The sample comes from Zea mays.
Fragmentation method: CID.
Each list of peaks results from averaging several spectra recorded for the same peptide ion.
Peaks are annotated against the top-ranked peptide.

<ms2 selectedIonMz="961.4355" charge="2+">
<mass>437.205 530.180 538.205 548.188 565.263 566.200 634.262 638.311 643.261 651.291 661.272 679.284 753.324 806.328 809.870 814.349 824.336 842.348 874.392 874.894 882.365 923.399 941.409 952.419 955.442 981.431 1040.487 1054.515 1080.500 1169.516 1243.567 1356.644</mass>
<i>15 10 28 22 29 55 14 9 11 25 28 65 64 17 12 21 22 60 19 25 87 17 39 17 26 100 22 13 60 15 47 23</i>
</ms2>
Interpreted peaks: {"y8": 981.431, "y7": 882.365, "b6": 679.284, "y6": 753.324, "y9": 1080.500, "b7": 842.348, "b5": 566.200, "y10": 1243.567, "b8": 941.409, "y4": 565.263, "b6-H2O": 661.272, "a5": 538.205, "a6": 651.291, "y14^2 isotope": 874.894, "y11": 1356.644, "b9": 1040.487, "b7-H2O": 824.336, "b5-H2O": 548.188, "a7": 814.349, "y14^2": 874.392, "b8-H2O": 923.399, "precursor-H2O^2": 952.419, "y3": 437.205, "b10": 1169.516, "y13^2": 809.870}
Interpretation: SSEN(deam)FLYVVEGMQFDR
ID confidence: 99%
Other candidates: n/a
Modifications: deamidation on N4; Molecular formula: C85H124N20O29S; Monoisotopic mass: 1920.8564 Da; Cleavages seen: 10 of 15; Residues the ladder does not order: N4-F5, G11-M12, F14-R16